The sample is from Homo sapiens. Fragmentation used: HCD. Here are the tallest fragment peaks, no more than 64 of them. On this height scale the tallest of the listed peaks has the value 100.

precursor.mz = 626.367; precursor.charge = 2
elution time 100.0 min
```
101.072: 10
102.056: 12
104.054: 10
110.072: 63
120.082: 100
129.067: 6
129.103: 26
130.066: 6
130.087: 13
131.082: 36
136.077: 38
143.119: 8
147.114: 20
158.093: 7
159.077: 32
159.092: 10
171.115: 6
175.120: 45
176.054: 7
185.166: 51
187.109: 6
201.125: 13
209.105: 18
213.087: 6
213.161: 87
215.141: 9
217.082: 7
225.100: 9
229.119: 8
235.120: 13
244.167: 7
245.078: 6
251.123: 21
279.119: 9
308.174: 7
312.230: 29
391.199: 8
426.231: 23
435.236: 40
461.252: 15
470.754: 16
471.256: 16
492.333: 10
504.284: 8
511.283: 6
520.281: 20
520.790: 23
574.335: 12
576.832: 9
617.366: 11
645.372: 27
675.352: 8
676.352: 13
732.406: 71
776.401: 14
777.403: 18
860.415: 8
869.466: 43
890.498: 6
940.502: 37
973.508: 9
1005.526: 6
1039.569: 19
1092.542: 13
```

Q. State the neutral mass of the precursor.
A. Taking the proton mass 1.00728 off the m/z and then multiplying by 2 gives 1250.719 Da.

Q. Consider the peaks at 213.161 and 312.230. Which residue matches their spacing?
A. A residue mass of 99.068, that of valine (V), matches the observed gap of 99.069.

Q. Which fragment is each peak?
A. {"175.120": "y1 +R", "461.252": "y4 +GTQ", "574.335": "y5 +L", "645.372": "y6 +A", "732.406": "y7 +S", "869.466": "y8 +H", "435.236": "y8 2+", "940.502": "y9 +A", "470.754": "y9 2+", "1039.569": "y10 +V", "576.832": "y11 2+ +L", "213.161": "b2 +VL", "312.230": "b3 +V", "158.093": "y1-NH3", "426.231": "y8-H2O 2+", "511.283": "y10-H2O 2+", "185.166": "a2", "617.366": "parent-H2O 2+", "131.082": "int(SA-CO)", "143.119": "int(VA-CO)", "159.077": "int(SA)", "171.115": "int(VA)", "209.105": "int(AH)", "225.100": "int(HS)", "308.174": "int(VAH)", "101.072": "immonium Q", "110.072": "immonium H", "471.256": "y9 2+ 13C"}

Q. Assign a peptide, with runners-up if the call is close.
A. VLVAHSALGTQR
P(correct): 0.99

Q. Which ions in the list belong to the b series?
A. b2 and b3.

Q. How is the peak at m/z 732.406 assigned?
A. The annotation at m/z 732.406 is y7, which stands for the last 7 residues (SALGTQR), charge 1+.